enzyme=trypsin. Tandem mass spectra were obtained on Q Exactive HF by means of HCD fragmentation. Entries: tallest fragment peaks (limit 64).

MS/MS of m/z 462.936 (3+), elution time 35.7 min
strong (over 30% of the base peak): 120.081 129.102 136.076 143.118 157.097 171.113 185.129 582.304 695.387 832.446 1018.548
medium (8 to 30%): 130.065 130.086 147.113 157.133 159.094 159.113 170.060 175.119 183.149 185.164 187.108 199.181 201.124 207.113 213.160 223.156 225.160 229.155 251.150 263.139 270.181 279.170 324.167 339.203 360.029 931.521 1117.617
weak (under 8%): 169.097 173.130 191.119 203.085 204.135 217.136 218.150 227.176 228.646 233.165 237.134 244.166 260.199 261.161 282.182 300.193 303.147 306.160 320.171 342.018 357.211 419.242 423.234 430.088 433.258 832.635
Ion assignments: 263.139 -> y(2), 419.242 -> y(3), 582.304 -> y(4), 695.387 -> y(5), 832.446 -> y(6), 931.521 -> y(7), 1018.548 -> y(8), 1117.617 -> y(9), 157.097 -> b(2), 270.181 -> b(3), 129.102 -> a(2), 143.118 -> GL-CO internal, 159.113 -> VS-CO internal, 169.097 -> VS-H2O internal, 171.113 -> GL internal, 185.164 -> LV-CO internal, 187.108 -> VS internal, 213.160 -> LV internal, 223.156 -> HL-CO internal, 237.134 -> VH internal, 251.150 -> HL internal, 282.182 -> LVS-H2O internal, 300.193 -> LVS internal, 320.171 -> YR internal, 324.167 -> SVH internal, 357.211 -> GLVS internal, 423.234 -> VSVH internal, 433.258 -> LYR internal, 120.081 -> Imm-F, 136.076 -> Imm-Y
Plausible peptides:
  VGLVSVHLYRPF, near certain, 99%
Calculated monoisotopic mass: 1385.7820 Da
Backbone bonds with an ion: 9 of 11
Neutral mass: 1385.786 Da
Peptide ends: one end was not made by the enzyme